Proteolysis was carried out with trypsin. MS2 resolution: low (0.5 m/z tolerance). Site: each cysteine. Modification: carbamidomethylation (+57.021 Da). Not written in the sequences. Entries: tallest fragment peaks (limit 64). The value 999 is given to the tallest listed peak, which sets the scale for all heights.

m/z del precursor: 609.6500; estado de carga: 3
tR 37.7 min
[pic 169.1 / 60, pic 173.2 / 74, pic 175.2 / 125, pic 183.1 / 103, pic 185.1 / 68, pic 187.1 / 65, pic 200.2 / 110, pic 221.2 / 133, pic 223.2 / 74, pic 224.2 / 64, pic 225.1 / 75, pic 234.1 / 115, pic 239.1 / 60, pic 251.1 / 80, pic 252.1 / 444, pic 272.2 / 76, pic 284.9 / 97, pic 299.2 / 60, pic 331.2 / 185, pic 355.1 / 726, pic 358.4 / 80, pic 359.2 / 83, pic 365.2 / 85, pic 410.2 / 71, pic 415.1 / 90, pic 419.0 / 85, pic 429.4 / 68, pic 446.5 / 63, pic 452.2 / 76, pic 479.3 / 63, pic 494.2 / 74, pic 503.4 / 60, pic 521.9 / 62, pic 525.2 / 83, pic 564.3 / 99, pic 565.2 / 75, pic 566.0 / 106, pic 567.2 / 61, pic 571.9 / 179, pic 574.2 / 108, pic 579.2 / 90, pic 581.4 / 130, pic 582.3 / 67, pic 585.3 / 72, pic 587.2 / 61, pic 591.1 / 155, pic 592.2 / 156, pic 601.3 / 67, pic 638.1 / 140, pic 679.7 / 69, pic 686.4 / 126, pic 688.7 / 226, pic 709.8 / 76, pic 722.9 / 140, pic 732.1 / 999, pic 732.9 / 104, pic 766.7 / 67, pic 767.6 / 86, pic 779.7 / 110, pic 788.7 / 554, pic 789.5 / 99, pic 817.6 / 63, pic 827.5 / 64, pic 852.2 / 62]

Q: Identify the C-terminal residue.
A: R = arginine.

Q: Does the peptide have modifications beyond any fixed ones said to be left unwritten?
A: Nope.

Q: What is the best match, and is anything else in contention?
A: {"GGHLSTLSTEEIRDGVR": "firm"}

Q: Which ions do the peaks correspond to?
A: {"y1": 175.2, "b4++": 183.1, "b3-H2O": 234.1, "b3": 252.1, "y3": 331.2, "y6++": 358.4, "y9+++": 359.2, "b4": 365.2, "b9-H2O++": 419.0, "y4": 446.5, "b5": 452.2, "y15+++": 571.9, "y10++": 581.4, "y11++": 638.1, "y12++": 688.7, "y13++": 732.1, "y14++": 788.7}

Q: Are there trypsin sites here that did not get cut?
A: Count: 1. Location: after R13.

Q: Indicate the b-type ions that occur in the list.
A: b3, b4 and b5.

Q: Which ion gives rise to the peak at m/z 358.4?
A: m/z: 358.4 | Ion: y6++ | Description: the last 6 residues (IRDGVR), charge 2+